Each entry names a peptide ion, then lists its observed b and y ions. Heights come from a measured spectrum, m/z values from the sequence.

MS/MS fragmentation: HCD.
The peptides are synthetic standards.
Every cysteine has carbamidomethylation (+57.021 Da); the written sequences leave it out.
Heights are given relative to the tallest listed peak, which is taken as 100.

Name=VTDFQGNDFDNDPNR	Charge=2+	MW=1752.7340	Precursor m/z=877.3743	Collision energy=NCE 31
# m/z (Th),RA,ion
175.119,7,y1
201.123,12,b2
289.162,2,y2
316.150,25,b3
386.215,100,y3
463.219,5,b4
501.242,9,y4
591.277,2,b5
615.284,18,y5
646.269,2,y11^2
730.311,15,y6
877.380,24,y7
992.407,12,y8
1106.450,10,y9
1163.471,61,y10
1291.530,9,y11
1438.598,4,y12
1553.625,5,y13

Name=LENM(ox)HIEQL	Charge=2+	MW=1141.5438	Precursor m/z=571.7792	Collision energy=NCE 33
# m/z (Th),RA,ion
132.102,22,y1
243.134,100,b2
260.160,15,y2
321.139,4,b5^2
357.177,8,b3
377.681,4,b6^2
389.203,2,y3
442.203,17,b7^2
450.716,12,y7^2
504.212,7,b4
506.232,4,b8^2
639.346,16,y5
641.271,81,b5
754.355,30,b6
786.381,2,y6
883.398,64,b7
900.424,27,y7
1011.456,19,b8
1029.467,12,y8

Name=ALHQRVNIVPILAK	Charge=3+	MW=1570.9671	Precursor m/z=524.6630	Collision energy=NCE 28
# m/z (Th),RA,ion
147.113,26,y1
185.128,13,b2
218.150,23,y2
271.189,6,y5^2
303.677,6,b5^2
322.187,21,b3
331.234,9,y3
353.211,6,b6^2
410.233,30,b7^2
450.246,2,b4
466.775,51,b8^2
516.309,64,b9^2
541.371,51,y5
561.872,13,y10^2
564.835,23,b10^2
621.378,38,b11^2
625.901,72,y11^2
640.439,9,y6
677.919,11,b12^2
694.430,100,y12^2
705.415,2,b6
713.438,4,b13^2
750.972,4,y13^2
753.523,4,y7
819.458,6,b7
867.566,4,y8
932.542,6,b8
1031.611,17,b9
1241.748,2,b11

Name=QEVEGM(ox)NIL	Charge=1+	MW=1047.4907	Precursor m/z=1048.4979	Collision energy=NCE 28
# m/z (Th),RA,ion
258.108,34,b2
357.177,46,b3
486.219,49,b4
690.276,48,b6
692.328,25,y6
804.319,54,b7
917.403,100,b8

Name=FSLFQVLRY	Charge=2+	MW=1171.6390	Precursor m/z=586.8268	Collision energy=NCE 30
# m/z (Th),RA,ion
182.081,2,y1
235.108,39,b2
338.182,21,y2
339.700,2,y5^2
348.192,13,b3
413.235,9,y6^2
451.266,28,y3
469.777,2,y7^2
495.260,3,b4
550.335,40,y4
678.393,84,y5
722.387,1,b6
825.462,100,y6
938.546,46,y7
1025.578,36,y8